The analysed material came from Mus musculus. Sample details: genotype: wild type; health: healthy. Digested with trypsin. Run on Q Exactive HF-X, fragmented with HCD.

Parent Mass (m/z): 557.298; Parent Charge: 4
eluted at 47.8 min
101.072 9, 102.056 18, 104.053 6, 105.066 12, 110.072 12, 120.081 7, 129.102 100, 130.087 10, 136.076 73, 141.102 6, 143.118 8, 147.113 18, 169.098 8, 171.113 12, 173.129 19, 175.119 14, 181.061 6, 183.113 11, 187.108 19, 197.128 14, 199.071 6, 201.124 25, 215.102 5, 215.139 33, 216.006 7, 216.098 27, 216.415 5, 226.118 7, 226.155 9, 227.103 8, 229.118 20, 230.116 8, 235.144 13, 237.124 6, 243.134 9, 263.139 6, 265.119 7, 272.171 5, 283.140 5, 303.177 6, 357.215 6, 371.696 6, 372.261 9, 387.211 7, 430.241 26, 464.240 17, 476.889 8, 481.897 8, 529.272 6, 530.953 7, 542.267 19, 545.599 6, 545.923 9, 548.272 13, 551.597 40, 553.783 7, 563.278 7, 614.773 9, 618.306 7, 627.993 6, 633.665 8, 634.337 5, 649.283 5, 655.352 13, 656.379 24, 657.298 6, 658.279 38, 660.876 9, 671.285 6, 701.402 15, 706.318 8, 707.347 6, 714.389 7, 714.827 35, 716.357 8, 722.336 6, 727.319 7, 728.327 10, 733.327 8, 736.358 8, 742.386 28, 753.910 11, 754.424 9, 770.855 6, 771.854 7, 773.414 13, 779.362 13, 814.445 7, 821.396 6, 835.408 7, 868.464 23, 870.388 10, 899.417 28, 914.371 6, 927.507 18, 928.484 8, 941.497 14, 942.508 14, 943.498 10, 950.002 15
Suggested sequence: LDVYTQWHQQPQTTKPKK (prob. 90%)
Chemical formula: C101H156N28O29 | Calculated monoisotopic mass: 2225.1593 Da | Matched intensity: 27% | Protein match: Palladin (Palld, Q9ET54)
Marked peaks:
- imm Q, 101.072
- imm H, 110.072
- y1-H2O, 129.102
- y1-NH3, 130.087
- imm Y, 136.076
- y1, 147.113
- a2, 201.124
- b2, 229.118
- y3, 372.261
- y15(3+), 633.665
- y11(2+), 660.876
- y12(2+), 753.910
- y14(2+), 868.464
- y15-NH3(2+), 941.497
- y15(2+), 950.002
Probably co-isolated: RQEQLSPEGTLPASR, charge 3, m/z 556.96; its peaks: y1 175.119, y4 430.241, b4 542.267, b5 655.352, b6 742.386